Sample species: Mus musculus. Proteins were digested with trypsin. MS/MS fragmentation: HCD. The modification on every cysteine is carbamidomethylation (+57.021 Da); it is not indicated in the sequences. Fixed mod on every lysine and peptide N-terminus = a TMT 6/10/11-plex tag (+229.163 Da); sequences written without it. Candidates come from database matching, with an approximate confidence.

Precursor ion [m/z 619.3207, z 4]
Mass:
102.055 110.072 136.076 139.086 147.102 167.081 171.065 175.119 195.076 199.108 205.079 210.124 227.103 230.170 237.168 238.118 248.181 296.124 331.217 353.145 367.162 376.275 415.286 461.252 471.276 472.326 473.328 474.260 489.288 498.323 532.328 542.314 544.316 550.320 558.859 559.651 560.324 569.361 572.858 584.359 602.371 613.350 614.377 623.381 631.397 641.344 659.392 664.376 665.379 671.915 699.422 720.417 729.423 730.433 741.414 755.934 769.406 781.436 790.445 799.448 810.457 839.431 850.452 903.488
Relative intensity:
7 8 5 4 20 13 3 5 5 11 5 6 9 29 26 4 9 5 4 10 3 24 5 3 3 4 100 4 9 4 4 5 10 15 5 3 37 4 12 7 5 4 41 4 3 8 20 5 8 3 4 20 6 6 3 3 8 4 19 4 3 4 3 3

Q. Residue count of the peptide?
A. It has 17 residues.

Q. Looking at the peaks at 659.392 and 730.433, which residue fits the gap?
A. They sit 71.041 apart, and that matches alanine (A) (residue mass 71.037).

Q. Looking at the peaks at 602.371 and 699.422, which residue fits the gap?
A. Measured gap 97.051 versus residue mass 97.053: a match to proline (P).

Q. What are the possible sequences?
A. TASAVAGKT[Phospho]PDAS[Phospho]PEPK
Reliability: almost certain, 99%

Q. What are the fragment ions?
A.
376.275	y1 +K
473.328	y2 +P
237.168	y2^2+
602.371	y3 +E
699.422	y4 +P
331.217	b1 +T
489.288	b3 +AS
560.324	b4 +A
659.392	b5 +V
730.433	b6 +A
572.858	b8^2+ +GK
769.406	b11^2+ +T[Phospho]PD
584.359	y3-18
471.276	b3-18
542.314	b4-18
614.377	b9-98^2+
720.417	b11-98^2+
755.934	b12-98^2+
839.431	b13-98^2+
532.328	a4
631.397	a5
199.108	internal PE-28
227.103	internal PE
415.286	internal GK
102.055	imm E
230.170	whole tag

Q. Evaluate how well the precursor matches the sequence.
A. The theoretical m/z is 619.3192, which gives an error of +2.5 ppm.